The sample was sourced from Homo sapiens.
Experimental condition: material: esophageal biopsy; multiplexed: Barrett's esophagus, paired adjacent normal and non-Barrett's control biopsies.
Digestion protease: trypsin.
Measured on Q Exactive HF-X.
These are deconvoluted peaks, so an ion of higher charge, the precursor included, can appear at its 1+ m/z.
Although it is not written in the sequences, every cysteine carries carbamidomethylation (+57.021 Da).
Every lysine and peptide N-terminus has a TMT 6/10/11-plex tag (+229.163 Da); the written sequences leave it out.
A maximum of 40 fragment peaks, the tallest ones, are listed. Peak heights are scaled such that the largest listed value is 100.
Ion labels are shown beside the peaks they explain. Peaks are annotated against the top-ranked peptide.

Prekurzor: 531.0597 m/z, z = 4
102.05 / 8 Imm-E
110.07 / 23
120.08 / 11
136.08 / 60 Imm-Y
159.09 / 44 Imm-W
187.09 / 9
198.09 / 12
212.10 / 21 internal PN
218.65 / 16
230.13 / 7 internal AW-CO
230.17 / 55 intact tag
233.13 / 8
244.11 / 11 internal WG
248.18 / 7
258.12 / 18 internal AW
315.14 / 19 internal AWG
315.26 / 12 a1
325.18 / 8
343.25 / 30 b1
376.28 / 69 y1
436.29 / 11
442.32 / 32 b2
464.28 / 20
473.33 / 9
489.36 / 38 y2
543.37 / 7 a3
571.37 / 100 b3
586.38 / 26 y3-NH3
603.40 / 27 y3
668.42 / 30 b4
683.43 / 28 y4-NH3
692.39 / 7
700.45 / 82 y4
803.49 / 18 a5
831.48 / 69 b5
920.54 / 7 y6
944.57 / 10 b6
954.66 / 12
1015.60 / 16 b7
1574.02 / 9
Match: IVEPYIAWGYPNLK - very high, 99%
Calculated mass: 2120.2076 Da
Share of listed intensity explained: 84%
Bonds covered: 12 of 13
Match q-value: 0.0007
Protein: Large ribosomal subunit protein uL30 (RPL7, P18124)
Position in protein: 135-148
Precursor neutral mass: 2120.210 Da
Order not fixed by the main ion series: G9-Y10